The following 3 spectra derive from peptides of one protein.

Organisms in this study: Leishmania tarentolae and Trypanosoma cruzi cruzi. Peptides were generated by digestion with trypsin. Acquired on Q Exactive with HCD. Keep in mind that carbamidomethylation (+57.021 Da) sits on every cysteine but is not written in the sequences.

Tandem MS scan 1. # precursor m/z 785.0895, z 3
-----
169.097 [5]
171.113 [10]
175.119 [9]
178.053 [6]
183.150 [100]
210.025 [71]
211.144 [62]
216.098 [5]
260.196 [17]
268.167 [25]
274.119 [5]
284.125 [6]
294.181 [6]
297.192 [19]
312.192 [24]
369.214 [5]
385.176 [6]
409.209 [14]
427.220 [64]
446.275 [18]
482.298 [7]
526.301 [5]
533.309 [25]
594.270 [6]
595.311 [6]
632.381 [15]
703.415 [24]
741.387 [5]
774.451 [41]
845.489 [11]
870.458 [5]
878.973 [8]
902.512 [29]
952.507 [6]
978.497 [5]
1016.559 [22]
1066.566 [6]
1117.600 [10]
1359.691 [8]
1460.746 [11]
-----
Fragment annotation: y2 = 260.196 | y3 = 446.275 | y4 = 533.309 | y5 = 632.381 | y6 = 703.415 | y7 = 774.451 | y8 = 845.489 | y9 = 902.512 | y10 = 1016.559 | y11 = 1117.600 | y14 = 1359.691 | y15 = 1460.746 | y18^2 = 878.973 | b2 = 171.113 | b3 = 268.167 | b5 = 482.298 | y18-NH3^2 = 870.458 | y20-NH3^2 = 978.497 | internal PA = 169.097 | internal LP-CO = 183.150 | internal LP = 211.144 | internal NT = 216.098 | internal SW = 274.119 | internal DPA = 284.125 | internal PLT-H2O = 294.181 | internal PAK = 297.192 | internal PLT = 312.192 | internal PLTD = 427.220 | internal PAKTGA = 526.301 | internal PLTDPA = 595.311
Likeliest peptide: GLPLTDPAKTGANTNGAAAVSWLK, probability 99%

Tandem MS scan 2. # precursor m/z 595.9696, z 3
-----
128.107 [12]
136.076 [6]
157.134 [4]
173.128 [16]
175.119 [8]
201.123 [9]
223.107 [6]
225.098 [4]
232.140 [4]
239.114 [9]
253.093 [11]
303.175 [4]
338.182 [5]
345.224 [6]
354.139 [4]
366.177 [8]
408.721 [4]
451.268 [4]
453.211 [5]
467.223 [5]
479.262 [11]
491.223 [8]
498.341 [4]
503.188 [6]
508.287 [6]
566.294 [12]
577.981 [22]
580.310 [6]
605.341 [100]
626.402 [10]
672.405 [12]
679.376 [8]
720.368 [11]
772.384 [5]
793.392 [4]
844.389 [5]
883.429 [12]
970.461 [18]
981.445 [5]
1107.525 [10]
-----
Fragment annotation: y1 = 175.119 | y2 = 232.140 | y3 = 345.224 | y4 = 508.287 | y5 = 605.341 | y5^2 = 303.175 | y6 = 720.368 | y7 = 883.429 | y8 = 970.461 | y9 = 1107.525 | y13^2 = 793.392 | b2 = 201.123 | b3 = 338.182 | b4 = 453.211 | b5 = 566.294 | b6 = 679.376 | b7^2 = 408.721 | a2 = 173.128 | internal HS = 225.098 | internal TH = 239.114 | internal HD = 253.093 | internal THD = 354.139 | internal HDL = 366.177 | internal LIHS = 451.268 | internal THDL = 467.223 | internal HDLI = 479.262 | internal HSYD = 503.188 | immonium Y = 136.076
Likeliest peptide: VTHDLIHSYDPYIGR, probability 99%

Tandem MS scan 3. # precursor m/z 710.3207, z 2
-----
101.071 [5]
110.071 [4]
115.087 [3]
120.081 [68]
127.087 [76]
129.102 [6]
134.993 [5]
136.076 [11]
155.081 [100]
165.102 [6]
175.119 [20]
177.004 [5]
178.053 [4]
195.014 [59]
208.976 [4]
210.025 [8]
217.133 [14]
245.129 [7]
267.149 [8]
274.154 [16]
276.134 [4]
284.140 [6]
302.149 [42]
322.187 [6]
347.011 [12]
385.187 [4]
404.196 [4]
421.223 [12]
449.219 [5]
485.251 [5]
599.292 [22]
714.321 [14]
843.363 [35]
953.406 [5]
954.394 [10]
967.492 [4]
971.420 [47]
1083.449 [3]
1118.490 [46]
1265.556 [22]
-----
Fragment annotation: y1 = 175.119 | y2 = 322.187 | y3 = 485.251 | y4 = 599.292 | y5 = 714.321 | y6 = 843.363 | y7 = 971.420 | y8 = 1118.490 | y9 = 1265.556 | b2 = 155.081 | b3 = 302.149 | b4 = 449.219 | y7-H2O = 953.406 | y7-NH3 = 954.394 | b3-H2O = 284.140 | a2 = 127.087 | a3 = 274.154 | a4 = 421.223 | internal PF-CO = 217.133 | internal PF = 245.129 | internal FQ = 276.134 | immonium Q = 101.071 | immonium F = 120.081 | immonium Y = 136.076
Likeliest peptide: GPFFQEDNYFR, probability 99%

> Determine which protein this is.
Uncharacterized protein (LtaPh_1507700, A0A640KDV4, Leishmania tarentolae).

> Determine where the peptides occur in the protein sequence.
VTHDLIHSYDPYIGR (117-131), GPFFQEDNYFR (171-181), GLPLTDPAKTGANTNGAAAVSWLK (413-436).

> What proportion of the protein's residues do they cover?
The peptides include 50 of the 655 residues of the protein (8%).